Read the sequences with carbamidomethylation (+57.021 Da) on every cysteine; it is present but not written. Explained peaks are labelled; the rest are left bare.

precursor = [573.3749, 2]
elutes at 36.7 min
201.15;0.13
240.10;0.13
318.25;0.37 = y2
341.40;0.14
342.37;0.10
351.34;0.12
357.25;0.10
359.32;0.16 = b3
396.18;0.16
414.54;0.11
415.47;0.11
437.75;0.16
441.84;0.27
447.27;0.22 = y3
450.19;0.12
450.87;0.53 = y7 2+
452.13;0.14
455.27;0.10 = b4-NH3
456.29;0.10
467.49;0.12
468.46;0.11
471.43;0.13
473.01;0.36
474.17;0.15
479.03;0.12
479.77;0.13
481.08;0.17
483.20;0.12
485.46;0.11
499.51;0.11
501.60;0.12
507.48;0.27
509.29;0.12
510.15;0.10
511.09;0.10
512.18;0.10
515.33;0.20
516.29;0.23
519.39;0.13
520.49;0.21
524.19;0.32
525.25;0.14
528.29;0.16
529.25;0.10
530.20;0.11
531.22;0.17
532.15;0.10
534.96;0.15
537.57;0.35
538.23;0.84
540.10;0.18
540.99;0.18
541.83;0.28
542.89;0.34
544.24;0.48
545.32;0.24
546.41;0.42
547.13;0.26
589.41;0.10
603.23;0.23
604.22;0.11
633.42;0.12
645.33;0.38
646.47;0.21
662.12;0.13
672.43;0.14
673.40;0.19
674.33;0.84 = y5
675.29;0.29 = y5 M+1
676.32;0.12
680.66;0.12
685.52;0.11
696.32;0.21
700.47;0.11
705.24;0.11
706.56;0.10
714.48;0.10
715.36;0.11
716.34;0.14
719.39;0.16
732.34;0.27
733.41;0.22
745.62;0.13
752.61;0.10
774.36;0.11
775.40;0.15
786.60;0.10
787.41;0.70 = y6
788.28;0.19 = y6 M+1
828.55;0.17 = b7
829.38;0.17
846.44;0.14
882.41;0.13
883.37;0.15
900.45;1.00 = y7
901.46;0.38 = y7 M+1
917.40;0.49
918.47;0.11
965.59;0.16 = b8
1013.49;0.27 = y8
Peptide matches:
#1 K[Label:2H(4)]ILLNIEHR[Label:13C(6)] (prob. 99%)
Modifications: a SILAC label on K1 and a heavy SILAC label on R9
Theoretical neutral mass: 1144.7326 Da
Mass error: +2.3 ppm
From protein: Serine/threonine-protein kinase mTOR (MTOR, P42345)
Taxon: Homo sapiens
Measured neutral mass: 1144.735 Da
Residues whose order the peaks leave open: N5-I6

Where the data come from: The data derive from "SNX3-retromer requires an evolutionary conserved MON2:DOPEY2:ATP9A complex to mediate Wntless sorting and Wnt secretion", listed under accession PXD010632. Source species: Homo sapiens. The sample: strain: RPE-1; material: cell lysate; extract: GFP nanotrap immunoprecipitation; silac channels: GFP (light), GFP-SNX3 (medium), GFP-SNX12 (heavy). Enzyme used for proteolysis: trypsin. The mass spectrometer used was LTQ Orbitrap Velos, with CID as the fragmentation method. Low-resolution MS/MS; allow 0.5 m/z on fragment masses.